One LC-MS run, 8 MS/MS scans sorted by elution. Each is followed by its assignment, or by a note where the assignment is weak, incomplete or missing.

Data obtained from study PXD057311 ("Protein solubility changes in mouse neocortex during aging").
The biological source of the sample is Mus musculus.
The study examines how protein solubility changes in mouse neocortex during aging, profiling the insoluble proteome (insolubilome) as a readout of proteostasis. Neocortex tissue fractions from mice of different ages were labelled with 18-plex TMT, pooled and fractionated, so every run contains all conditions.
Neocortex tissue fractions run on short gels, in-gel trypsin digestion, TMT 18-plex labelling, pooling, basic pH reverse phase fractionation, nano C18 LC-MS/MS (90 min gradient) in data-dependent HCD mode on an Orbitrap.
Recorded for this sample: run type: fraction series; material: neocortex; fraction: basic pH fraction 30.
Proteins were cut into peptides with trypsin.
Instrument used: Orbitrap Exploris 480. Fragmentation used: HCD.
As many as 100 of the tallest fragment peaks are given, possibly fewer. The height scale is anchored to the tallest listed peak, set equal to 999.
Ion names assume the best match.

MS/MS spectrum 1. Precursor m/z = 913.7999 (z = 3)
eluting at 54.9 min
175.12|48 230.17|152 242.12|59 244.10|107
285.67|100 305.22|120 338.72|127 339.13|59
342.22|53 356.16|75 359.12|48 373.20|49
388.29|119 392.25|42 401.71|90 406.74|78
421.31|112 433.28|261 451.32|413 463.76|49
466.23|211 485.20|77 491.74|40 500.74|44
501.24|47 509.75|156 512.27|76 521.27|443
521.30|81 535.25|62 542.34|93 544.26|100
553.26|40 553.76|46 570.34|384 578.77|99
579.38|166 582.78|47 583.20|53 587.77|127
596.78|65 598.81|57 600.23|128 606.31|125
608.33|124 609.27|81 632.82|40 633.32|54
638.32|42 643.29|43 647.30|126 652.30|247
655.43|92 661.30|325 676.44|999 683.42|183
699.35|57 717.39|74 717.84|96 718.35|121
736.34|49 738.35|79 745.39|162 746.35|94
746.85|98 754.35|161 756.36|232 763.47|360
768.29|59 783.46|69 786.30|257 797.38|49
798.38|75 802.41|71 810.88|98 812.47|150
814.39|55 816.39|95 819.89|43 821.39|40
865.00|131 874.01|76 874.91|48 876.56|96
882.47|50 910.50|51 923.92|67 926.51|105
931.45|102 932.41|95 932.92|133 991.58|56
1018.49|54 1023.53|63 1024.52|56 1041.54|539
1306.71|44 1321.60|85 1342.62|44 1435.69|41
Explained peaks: y1 +K(+304.21) (451.32) | y2 +Q (579.38) | y3 +P (676.44) | y3^2+ (338.72) | y4 +S (763.47) | y5 +L (876.56) | y6 +D (991.58) | b1 +(+304.21)-S (392.25) | b2 +E (521.30) | b3 +S (608.33) | b4 +H (745.39) | b4^2+ (373.20) | b5 +G (802.41) | b5^2+ (401.71) | b6 +E (931.45) | b6^2+ (466.23) | b7 +S (1018.49) | b7^2+ (509.75) | b8^2+ +S (553.26) | b9^2+ +S (596.78) | b10 +E (1321.60) | b10^2+ (661.30) | b11^2+ +L (717.84) | b12^2+ +G (746.35) | b13^2+ +E (810.88) | b14^2+ +Q (874.91) | b15^2+ +D (932.41) | b7-H2O^2+ (500.74) | b8-H2O^2+ (544.26) | b9-H2O^2+ (587.77) | b10-H2O^2+ (652.30) | a4 (717.39) | internal QD (244.10) | tag ion (305.22) | b7-H2O^2+ 13C (501.24) | b8^2+ 13C (553.76) | b11^2+ 13C (718.35) | b12^2+ 13C (746.85) | b15^2+ 13C (932.92)
Peptide call: (+304.21)-SESHGESSSELGEQDLSPQK(+304.21) (0.99)

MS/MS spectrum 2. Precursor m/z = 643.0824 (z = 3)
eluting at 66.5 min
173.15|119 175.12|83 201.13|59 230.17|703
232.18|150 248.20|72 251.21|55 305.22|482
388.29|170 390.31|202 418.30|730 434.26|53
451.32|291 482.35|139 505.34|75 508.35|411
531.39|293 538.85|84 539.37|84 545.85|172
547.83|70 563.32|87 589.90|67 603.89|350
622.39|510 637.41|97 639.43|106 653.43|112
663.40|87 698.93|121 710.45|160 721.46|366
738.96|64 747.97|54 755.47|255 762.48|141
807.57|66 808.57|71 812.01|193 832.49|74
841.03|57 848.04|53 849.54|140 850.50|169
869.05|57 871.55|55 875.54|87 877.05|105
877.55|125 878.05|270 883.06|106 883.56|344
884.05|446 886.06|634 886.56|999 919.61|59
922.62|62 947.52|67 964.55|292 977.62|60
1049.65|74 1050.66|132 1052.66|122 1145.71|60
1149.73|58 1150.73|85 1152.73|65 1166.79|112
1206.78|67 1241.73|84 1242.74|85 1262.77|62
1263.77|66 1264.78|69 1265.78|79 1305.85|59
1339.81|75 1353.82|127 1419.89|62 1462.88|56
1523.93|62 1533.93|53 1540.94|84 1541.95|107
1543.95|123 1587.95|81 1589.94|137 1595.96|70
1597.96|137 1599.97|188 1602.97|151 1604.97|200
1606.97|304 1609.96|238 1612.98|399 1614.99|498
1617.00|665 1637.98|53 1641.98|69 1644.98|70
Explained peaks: y1 +K(+304.21) (451.32) | y2 +G (508.35) | y3 +N (622.39) | y4 +V (721.46) | y5 +E (850.50) | y6 +N (964.55) | y7^2+ +K(+304.21) (698.93) | y8^2+ +L (755.47) | b1 +(+304.21)-I (418.30) | b2 +L (531.39) | b3^2+ +K(+304.21) (482.35) | b4^2+ +N (539.37) | b5 +E (1206.78) | b5^2+ (603.89) | b6 +V (1305.85) | b6^2+ (653.43) | b7 +N (1419.89) | b7^2+ (710.45) | b8^2+ +G (738.96) | y5-H2O (832.49) | y6-NH3 (947.52) | a1 (390.31) | p-NH3^3+ (637.41) | tag ion (305.22)
Peptide call: (+304.21)-ILK(+304.21)NEVNGK(+304.21) (0.99)

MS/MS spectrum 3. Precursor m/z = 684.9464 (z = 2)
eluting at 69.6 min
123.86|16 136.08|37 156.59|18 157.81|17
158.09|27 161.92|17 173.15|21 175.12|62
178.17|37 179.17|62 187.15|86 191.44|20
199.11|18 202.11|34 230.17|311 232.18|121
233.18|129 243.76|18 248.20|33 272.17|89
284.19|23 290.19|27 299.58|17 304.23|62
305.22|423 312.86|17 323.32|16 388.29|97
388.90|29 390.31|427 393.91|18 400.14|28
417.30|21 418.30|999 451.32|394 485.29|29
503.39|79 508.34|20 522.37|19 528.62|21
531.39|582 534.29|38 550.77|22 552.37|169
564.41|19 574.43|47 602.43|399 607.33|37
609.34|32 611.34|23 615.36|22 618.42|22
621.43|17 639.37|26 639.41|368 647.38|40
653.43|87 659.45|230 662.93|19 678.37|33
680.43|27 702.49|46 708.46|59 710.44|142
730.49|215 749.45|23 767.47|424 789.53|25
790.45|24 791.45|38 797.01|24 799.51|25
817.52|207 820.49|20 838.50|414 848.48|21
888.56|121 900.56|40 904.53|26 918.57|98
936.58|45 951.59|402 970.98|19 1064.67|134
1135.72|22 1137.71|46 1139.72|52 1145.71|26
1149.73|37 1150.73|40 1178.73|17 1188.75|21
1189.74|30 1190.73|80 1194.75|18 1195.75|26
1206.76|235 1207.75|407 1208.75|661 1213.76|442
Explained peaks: y1 +K(+304.21) (451.32) | y2 +T (552.37) | y3 +S (639.41) | y4 +A (710.44) | y5 +G (767.47) | y6 +A (838.50) | y7 +L (951.59) | b1 +(+304.21)-L (418.30) | b2 +L (531.39) | b3 +A (602.43) | b4 +G (659.45) | b5 +A (730.49) | b6 +S (817.52) | b7 +T (918.57) | y5-H2O (749.45) | y6-H2O (820.49) | b6-H2O (799.51) | b7-H2O (900.56) | a1 (390.31) | a2 (503.39) | a3 (574.43) | a5 (702.49) | a6 (789.53) | tag ion (305.22)
Peptide call: (+304.21)-LLAGASTK(+304.21) (0.99)

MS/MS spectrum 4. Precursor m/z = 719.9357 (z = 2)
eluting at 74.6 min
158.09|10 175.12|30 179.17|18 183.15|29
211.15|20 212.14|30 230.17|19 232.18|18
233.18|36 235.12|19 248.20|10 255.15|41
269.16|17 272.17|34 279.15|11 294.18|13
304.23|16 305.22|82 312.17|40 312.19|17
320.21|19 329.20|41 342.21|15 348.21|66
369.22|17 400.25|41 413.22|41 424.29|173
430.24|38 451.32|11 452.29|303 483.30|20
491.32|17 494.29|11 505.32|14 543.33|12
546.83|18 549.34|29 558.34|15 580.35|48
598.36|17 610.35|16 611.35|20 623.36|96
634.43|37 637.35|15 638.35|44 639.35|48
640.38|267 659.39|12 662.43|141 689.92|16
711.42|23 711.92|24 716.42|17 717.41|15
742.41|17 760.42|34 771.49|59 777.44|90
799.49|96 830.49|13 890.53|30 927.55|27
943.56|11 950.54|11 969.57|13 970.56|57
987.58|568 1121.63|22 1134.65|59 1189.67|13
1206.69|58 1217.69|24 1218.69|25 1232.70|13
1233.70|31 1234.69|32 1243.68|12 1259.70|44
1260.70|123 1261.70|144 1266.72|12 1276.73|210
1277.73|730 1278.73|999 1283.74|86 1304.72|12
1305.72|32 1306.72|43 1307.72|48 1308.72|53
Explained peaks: y1 +R (175.12) | y2 +P (272.17) | y3 +G (329.20) | y4 +T (430.24) | y5 +L (543.33) | y6 +P (640.38) | y7 +H (777.44) | y8 +L (890.53) | y9 +P (987.58) | y9^2+ (494.29) | b1 +(+304.21)-F (452.29) | b2 +P (549.34) | b3 +L (662.43) | b4 +H (799.49) | b6^2+ +PL (505.32) | y1-NH3 (158.09) | y2-NH3 (255.15) | y3-NH3 (312.17) | y4-NH3 (413.22) | y6-NH3 (623.36) | y7-NH3 (760.42) | y9-H2O (969.57) | y9-NH3 (970.56) | b7-H2O^2+ (546.83) | a1 (424.29) | a3 (634.43) | a4 (771.49) | p-NH3^2+ (711.42) | internal PLT-H2O (294.18) | internal PLT (312.19) | internal PLH (348.21) | internal PLTG (369.22) | internal PLHPL (558.34) | internal PLHPLT (659.39) | tag ion (305.22) | p-NH3^2+ 13C (711.92)
Peptide call: (+304.21)-FPLHPLTGPR (0.99)

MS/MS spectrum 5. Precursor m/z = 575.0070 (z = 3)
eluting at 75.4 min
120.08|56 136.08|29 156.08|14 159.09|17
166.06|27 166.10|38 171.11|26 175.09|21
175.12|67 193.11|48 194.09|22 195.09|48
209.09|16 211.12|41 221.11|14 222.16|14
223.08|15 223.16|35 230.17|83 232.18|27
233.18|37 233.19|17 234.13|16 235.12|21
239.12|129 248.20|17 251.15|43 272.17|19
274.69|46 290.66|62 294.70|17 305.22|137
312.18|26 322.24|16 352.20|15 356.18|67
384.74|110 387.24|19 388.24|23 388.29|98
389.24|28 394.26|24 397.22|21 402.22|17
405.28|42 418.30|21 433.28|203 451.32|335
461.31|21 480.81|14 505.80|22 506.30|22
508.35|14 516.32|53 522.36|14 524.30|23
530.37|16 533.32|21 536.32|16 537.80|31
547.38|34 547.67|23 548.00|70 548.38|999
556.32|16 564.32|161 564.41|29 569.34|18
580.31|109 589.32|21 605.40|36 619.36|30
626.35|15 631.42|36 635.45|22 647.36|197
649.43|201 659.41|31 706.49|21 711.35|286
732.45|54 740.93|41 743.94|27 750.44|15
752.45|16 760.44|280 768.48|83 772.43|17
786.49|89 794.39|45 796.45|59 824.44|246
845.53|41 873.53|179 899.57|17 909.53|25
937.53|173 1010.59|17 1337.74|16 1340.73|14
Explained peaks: y1 +K(+304.21) (451.32) | y2 +P (548.38) | y2^2+ (274.69) | y3 +T (649.43) | y4 +H (786.49) | y5 +I (899.57) | b1 +(+304.21)-Q (433.28) | b2 +M(+15.99) (580.31) | b3 +M (711.35) | b4 +L (824.44) | b5 +I (937.53) | b6^2+ +H (537.80) | y2-H2O (530.37) | y3-H2O (631.42) | y4-H2O (768.48) | y4-H2O^2+ (384.74) | b2-CH4SO (516.32) | b3-CH4SO (647.36) | b4-CH4SO (760.44) | b5-CH4SO (873.53) | b6-CH4SO (1010.59) | a1 (405.28) | a4 (796.45) | a5 (909.53) | internal HT-CO (211.12) | internal HT-H2O (221.11) | internal IH-CO (223.16) | internal HT (239.12) | internal IH (251.15) | internal IHT (352.20) | tag ion (305.22)
Peptide call: (+304.21)-QM(+15.99)MLIHTPK(+304.21) (0.70) or (+304.21)-QMM(+15.99)LIHTPK(+304.21) (0.25)
The peaks do not settle the modification site.

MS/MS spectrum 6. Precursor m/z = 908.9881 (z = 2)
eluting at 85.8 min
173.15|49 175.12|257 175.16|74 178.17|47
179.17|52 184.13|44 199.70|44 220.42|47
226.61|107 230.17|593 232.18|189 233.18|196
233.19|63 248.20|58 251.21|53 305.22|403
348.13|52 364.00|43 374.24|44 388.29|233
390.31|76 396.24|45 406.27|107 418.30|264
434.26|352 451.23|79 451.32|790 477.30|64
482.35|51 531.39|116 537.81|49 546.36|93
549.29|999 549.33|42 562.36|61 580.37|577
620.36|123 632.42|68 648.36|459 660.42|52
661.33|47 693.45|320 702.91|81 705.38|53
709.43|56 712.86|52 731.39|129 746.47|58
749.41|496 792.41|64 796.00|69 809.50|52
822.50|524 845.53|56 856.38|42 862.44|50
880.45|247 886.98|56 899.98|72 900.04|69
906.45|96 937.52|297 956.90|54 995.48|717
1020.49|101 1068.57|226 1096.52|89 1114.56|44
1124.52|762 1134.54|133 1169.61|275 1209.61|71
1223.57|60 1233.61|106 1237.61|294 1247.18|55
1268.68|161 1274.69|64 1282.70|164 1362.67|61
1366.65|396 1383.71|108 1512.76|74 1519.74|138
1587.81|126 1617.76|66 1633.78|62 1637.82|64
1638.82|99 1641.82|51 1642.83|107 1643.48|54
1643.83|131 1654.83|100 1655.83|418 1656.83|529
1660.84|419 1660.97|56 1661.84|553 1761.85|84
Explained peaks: y1 +K(+304.21) (451.32) | y2 +E (580.37) | y3 +I (693.45) | y4 +E (822.50) | y5 +D (937.52) | y6 +M (1068.57) | y7 +T (1169.61) | y8 +V (1268.68) | y9 +D (1383.71) | b1 +(+304.21)-E (434.26) | b2 +D (549.29) | b3 +V (648.36) | b4 +T (749.41) | b5 +M (880.45) | b6 +D (995.48) | b7 +E (1124.52) | b8 +I (1237.61) | b9 +E (1366.65) | y2-H2O (562.36) | b4-H2O (731.39) | b5-H2O (862.44) | a1 (406.27) | a3 (620.36) | a7 (1096.52) | a8 (1209.61) | p-H2O^2+ (899.98) | internal TMD (348.13) | tag ion (305.22)
Peptide call: (+304.21)-EDVTMDEIEK(+304.21) (0.99)

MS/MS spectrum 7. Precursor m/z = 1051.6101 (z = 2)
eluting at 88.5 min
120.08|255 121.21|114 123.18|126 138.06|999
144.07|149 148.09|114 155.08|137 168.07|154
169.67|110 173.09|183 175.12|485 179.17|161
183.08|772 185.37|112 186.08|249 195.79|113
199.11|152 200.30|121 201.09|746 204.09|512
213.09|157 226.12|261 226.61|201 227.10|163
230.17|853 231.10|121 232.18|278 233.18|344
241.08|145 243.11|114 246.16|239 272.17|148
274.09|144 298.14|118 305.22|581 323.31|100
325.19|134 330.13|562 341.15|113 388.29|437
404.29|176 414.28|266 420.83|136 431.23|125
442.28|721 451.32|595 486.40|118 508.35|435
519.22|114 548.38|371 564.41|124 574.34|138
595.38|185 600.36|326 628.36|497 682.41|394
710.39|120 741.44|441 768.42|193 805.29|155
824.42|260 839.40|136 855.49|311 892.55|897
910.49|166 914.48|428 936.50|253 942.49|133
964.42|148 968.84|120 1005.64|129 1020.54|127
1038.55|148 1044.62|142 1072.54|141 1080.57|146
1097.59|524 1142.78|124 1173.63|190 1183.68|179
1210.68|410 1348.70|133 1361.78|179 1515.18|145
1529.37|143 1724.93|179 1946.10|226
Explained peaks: y1 +K(+304.21) (451.32) | y2 +G (508.35) | y3 +S (595.38) | y4 +S (682.41) | y6 +PI (892.55) | y7 +L (1005.64) | y10 +NQN (1361.78) | b1 +(+304.21)-H (442.28) | b2 +W (628.36) | b3 +L (741.44) | b4 +N (855.49) | b6 +QN (1097.59) | b7 +L (1210.68) | b6-NH3 (1080.57) | a1 (414.28) | a2 (600.36) | internal NLP (325.19) | tag ion (305.22)
Peptide call: (+304.21)-HWLNQNLPISSGK(+304.21) (0.99)

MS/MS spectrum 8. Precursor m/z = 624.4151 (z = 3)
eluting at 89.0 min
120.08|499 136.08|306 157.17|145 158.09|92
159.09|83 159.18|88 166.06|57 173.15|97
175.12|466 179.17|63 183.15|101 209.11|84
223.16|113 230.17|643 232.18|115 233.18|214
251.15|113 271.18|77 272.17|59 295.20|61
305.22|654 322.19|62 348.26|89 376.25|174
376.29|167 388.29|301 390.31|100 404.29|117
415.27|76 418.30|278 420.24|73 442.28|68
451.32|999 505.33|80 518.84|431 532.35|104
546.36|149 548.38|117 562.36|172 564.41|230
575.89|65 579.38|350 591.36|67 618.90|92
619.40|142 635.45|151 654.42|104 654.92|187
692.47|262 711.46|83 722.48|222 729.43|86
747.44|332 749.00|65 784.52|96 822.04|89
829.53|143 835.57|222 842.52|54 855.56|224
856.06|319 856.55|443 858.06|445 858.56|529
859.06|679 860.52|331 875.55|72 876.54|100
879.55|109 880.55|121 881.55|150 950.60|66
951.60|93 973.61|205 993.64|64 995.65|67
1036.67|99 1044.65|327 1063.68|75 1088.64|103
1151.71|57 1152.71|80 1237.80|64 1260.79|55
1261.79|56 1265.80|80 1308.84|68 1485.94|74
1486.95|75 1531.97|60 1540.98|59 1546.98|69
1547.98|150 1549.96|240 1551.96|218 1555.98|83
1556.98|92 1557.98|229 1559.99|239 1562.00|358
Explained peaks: y1 +K(+304.21) (451.32) | y2 +I (564.41) | y3 +A (635.45) | y4 +S (722.48) | y5 +I (835.57) | y6 +D (950.60) | y7 +L (1063.68) | y7^2+ (532.35) | b1 +(+304.21)-A (376.25) | b4 +K(+304.21)LD (1036.67) | b4^2+ (518.84) | b6^2+ +IS (618.90) | b7^2+ +A (654.42) | a1 (348.26) | tag ion (305.22)
Peptide call: (+304.21)-AK(+304.21)LDISAIK(+304.21) (0.99)